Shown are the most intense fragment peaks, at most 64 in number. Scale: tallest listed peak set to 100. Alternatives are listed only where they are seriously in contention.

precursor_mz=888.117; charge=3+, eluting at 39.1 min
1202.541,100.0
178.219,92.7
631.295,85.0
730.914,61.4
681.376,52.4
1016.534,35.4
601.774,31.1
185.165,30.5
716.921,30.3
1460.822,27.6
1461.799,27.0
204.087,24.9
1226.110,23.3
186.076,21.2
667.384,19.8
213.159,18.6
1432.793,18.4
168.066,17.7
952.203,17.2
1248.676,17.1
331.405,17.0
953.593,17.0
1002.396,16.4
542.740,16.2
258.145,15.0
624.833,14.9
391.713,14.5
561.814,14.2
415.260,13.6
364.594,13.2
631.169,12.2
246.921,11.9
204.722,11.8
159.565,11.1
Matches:
1) LVVEEKRPC[Carbamidomethyl]LHVPAC[Carbamidomethyl]KDPEEEK: low
Neutral mass: 2661.329 Da
Fragment ions:
y10	1202.541
y5	631.295
b12 2+	730.914
b11 2+	681.376
b17 2+	1016.534
y10 2+	601.774
a2	185.165
b12	1460.822
b2	213.159
y2-H2O	258.145

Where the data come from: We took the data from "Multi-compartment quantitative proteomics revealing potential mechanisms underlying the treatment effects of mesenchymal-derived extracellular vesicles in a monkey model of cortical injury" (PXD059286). The analysed material came from Macaca mulatta. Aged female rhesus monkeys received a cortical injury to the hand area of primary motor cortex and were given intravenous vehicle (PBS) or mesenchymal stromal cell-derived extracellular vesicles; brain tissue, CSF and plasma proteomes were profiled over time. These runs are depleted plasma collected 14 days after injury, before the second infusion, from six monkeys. Recorded for this sample: material: depleted plasma; health: cortical injury of primary motor cortex; time: 14 days after injury (before second infusion). Peptides were generated by digestion with trypsin. The peptide ions were fragmented by HCD; the mass spectrometer was Orbitrap Fusion Lumos.